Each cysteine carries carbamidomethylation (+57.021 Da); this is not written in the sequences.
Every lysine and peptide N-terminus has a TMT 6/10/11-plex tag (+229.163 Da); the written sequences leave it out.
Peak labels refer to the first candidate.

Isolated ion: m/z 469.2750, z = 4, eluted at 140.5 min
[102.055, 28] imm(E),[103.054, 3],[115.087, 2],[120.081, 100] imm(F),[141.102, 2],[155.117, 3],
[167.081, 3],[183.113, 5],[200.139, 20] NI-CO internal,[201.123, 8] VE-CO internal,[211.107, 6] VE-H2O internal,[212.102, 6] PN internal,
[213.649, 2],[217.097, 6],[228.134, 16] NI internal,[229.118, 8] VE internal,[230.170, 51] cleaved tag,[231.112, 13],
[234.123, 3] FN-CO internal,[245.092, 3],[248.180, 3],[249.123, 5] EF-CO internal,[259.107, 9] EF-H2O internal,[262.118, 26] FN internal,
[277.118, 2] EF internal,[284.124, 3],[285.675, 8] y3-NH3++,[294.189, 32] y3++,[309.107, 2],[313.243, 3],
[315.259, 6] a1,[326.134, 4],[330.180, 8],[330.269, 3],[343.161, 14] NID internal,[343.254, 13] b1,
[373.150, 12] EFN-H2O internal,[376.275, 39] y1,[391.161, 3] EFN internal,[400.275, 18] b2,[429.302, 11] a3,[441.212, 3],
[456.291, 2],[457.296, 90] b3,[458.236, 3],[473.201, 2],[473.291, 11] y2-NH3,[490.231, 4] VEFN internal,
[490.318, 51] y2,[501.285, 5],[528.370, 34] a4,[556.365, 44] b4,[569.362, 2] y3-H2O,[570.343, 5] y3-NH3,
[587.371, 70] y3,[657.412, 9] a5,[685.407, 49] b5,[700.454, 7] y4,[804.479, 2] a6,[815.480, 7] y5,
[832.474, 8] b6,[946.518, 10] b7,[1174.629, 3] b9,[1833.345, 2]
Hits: {"LGGVEFNIDLPNK": "99%"}
Share of listed intensity explained: 91%
Cleavages seen: 12 of 12
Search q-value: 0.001
Source protein: Copper transport protein ATOX1 (Atox1, O08997)
Organism: Mus musculus
Precursor neutral mass: 1873.071 Da
Order taken from the database: none

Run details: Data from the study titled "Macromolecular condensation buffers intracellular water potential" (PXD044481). Sampled organism(s): Mus musculus. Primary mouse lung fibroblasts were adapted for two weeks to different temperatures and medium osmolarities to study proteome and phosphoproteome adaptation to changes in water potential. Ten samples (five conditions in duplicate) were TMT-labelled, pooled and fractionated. Experimental condition: material: primary lung fibroblasts; tmt channels: control, hypoosmotic, hyperosmotic, low temperature, high temperature (duplicates) mixed in one run. Digest: trypsin. MS2 spectra: HCD, acquired on Q Exactive.